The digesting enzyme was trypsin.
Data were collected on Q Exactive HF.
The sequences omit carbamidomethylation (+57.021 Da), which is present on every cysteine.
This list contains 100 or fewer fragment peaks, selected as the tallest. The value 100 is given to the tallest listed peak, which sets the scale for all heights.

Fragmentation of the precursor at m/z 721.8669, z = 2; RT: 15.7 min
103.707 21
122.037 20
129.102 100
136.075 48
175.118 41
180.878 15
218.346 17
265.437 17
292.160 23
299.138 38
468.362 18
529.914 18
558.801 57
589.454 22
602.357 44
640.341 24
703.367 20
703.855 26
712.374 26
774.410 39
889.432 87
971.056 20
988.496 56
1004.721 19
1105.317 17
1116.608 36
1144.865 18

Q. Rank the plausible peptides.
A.
1) YYKVDGDGKIER (0.99)

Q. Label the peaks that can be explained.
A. 175.118 is y1 | 602.357 is y5 | 774.410 is y7 | 889.432 is y8 | 988.496 is y9 | 1116.608 is y10 | 558.801 is y10(2+) | 640.341 is y11(2+) | 299.138 is a2 | 136.075 is immonium Y

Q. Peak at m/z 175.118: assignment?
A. Ion: y1. m/z: 175.118. Corresponds to the last residue (R), charge 1+.